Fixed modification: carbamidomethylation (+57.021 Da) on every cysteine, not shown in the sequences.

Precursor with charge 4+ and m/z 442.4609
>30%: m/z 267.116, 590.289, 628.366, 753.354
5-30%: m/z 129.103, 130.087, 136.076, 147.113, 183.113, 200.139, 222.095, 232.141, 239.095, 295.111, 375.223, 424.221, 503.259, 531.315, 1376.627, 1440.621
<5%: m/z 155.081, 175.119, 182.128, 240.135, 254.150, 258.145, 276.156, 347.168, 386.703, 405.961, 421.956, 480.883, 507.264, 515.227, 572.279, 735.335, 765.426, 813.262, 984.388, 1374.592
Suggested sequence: QVVDM[Oxidation]M[Oxidation]EHHPGVVEK (0.99)
Formula: C74H119N21O25S2
Calculated monoisotopic mass: 1765.8127 Da
Error: +1.0 ppm
Intensity explained: 33%
Bond coverage: 7 of 14
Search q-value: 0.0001
Protein match: Serine protease K12H4.7 (LOC113496074, A0A7E5VRR0)
Position in protein: 237-251
Species: Trichoplusia ni
Order taken from the database: Q1-V3, D4-H8, G11-V12
Matched peaks:
  129.10 y(1)-H2O+
  130.09 y(1)-NH3+
  147.11 y(1)+
  200.14 a(2)+
  254.15 int PGV
  258.15 y(2)-H2O+
  276.16 y(2)+
  375.22 y(3)+
  424.22 b(4)-H2O+
  480.88 y(12)+++
  507.26 y(9)-H2O++
  531.32 y(5)+
  628.37 y(6)+
  765.43 y(7)+
  984.39 b(8)-H2O+
  1374.59 b(12)-H2O+
  1376.63 y(12)-CH4SO+
  1440.62 y(12)+

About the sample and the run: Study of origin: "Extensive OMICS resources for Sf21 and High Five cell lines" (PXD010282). The study covers Spodoptera frugiperda and Trichoplusia ni. The proteins were cleaved with trypsin. Peaks come from MaxQuant's processed lists, in which most multiply charged fragments are given as 1+.